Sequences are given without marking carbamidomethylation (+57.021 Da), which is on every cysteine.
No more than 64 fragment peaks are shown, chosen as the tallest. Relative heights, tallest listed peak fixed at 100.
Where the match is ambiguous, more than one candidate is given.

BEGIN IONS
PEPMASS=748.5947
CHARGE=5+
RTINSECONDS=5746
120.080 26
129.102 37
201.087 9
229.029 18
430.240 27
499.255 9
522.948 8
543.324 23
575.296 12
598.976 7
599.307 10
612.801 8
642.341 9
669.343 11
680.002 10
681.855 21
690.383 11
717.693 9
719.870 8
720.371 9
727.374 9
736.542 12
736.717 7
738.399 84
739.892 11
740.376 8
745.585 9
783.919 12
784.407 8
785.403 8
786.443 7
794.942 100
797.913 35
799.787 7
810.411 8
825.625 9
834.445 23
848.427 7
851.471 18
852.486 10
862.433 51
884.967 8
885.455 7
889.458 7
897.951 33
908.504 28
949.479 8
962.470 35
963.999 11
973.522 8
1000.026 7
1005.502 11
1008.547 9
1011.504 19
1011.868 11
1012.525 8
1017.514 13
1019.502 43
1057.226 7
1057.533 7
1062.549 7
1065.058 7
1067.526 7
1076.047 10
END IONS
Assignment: [Acetyl]-TSRRWFHPNITGVEAENLLLTRGVDGSFLARPS [99%]
PTMs: acetylation on the N-terminus | Chemical formula: C166H260N50O49 | Explained intensity: 68% | Protein match: Tyrosine-protein phosphatase non-receptor type 11 (PTPN11, Q06124) | Protein positions: 2-34 | Protein's organism: Homo sapiens | Precursor neutral mass: 3737.937 Da
Matched peaks: 794.94 (y15^2), 738.40 (y14^2), 862.43 (b14^2), 1019.50 (b17^2), 797.91 (b13^2), 962.47 (b16^2), 897.95 (b15^2), 908.50 (y17^2), 430.24 (y4), 120.08 (Imm-F), 834.45 (y8), 543.32 (y5), 681.86 (y13^2), 851.47 (y16^2), 575.30 (b14^3), 690.38 (y6), 669.34 (b10^2), 680.00 (b17^3), 599.31 (b15^3 iso1), 1076.05 (b18^2), 717.69 (b18^3), 499.26 (b12^3), 720.37 (b11^2 iso1), 1008.55 (y19^2), 201.09 (int. EA), 719.87 (b11^2), 612.80 (b9^2), 949.48 (y9), 1000.03 (y19-NH3^2), 1067.53 (b18-NH3^2), 598.98 (b15^3)

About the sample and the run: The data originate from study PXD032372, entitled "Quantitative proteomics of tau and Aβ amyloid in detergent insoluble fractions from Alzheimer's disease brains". Sample organism: Homo sapiens. Experimental condition: material: frontal cortex; clinical group: Alzheimer's disease. The enzyme used for digestion was Lys-N. Instrument: Orbitrap Eclipse; fragmentation: HCD.